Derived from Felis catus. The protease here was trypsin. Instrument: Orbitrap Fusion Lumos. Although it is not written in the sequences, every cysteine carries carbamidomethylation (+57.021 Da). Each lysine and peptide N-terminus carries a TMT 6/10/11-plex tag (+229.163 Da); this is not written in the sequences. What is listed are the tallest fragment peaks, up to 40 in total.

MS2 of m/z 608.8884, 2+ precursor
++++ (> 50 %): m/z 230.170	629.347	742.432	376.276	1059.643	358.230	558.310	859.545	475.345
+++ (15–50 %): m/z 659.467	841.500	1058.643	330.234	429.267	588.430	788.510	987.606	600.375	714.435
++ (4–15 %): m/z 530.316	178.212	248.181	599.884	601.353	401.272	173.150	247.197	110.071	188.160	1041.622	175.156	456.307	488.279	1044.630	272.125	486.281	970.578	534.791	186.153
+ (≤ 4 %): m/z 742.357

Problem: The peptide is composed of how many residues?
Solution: The peptide has 7 residues.

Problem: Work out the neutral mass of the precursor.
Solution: (m/z − 1.00728) × 2 = 1215.762 Da.

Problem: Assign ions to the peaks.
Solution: 376.276 y1; 475.345 y2; 588.430 y3; 659.467 y4; 330.234 y4++; 788.510 y5; 859.545 y6; 358.230 b1; 429.267 b2; 558.310 b3; 629.347 b4; 742.432 b5; 841.500 b6; 401.272 a2; 530.316 a3; 601.353 a4; 714.435 a5; 599.884 prec-H2O++; 600.375 prec-NH3++; 272.125 internal AEA; 230.170 whole tag

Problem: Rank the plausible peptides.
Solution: QAEAIVK
Confidence: firm

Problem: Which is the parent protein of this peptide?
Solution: Vitellogenin domain-containing protein (APOB, A0ABI7X5H2), residues 316 to 322.